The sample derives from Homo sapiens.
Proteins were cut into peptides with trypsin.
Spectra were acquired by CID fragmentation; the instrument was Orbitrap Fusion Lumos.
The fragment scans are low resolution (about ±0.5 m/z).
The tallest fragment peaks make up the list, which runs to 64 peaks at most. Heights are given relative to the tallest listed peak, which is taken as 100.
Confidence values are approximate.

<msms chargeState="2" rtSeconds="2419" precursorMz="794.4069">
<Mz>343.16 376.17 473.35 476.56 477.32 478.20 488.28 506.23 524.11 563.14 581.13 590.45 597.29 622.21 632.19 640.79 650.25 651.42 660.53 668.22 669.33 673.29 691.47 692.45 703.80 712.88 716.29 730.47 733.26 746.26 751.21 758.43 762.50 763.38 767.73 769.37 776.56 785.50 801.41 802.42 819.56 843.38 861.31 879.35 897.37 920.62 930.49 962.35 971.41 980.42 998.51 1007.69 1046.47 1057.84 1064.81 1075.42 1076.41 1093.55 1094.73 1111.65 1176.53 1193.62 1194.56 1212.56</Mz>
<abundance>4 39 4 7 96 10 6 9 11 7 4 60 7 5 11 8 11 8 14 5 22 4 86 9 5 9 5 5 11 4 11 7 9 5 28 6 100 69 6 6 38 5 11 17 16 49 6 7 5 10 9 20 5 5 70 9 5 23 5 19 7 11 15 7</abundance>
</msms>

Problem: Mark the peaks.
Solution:
m/z 376.17: y1 +K(+229.16)
m/z 477.32: y2 +T
m/z 590.45: y3 +L
m/z 691.47: y4 +T
m/z 819.56: y5 +Q
m/z 920.62: y6 +T
m/z 1007.69: y7 +S
m/z 1064.81: y8 +G
m/z 1193.62: y9 +E
m/z 597.29: y9^2
m/z 640.79: y10^2 +S
m/z 669.33: y11^2 +G
m/z 712.88: y12^2 +S
m/z 581.13: b6
m/z 668.22: b7 +S
m/z 769.37: b8 +T
m/z 897.37: b9 +Q
m/z 998.51: b10 +T
m/z 1111.65: b11 +L
m/z 1212.56: b12 +T
m/z 802.42: y5-17
m/z 660.53: y11-18^2
m/z 506.23: b5-18
m/z 563.14: b6-18
m/z 650.25: b7-18
m/z 879.35: b9-18
m/z 980.42: b10-18
m/z 1093.55: b11-18
m/z 1194.56: b12-18
m/z 524.11: b5 or y8-18^2
m/z 785.50: prec-18^2
m/z 478.20: y2 iso1
m/z 692.45: y4 iso1
m/z 1094.73: b11-18 iso1

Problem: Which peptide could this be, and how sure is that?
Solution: YSGSEGSTQTLTK(+229.16)
Certainty: very strong, 99%

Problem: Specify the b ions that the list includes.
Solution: b6, b7, b8, b9, b10, b11 and b12.

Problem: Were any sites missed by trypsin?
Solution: There are none.

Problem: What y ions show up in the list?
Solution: y1, y2, y3, y4, y5, y6, y7, y8, y9, y10, y11 and y12.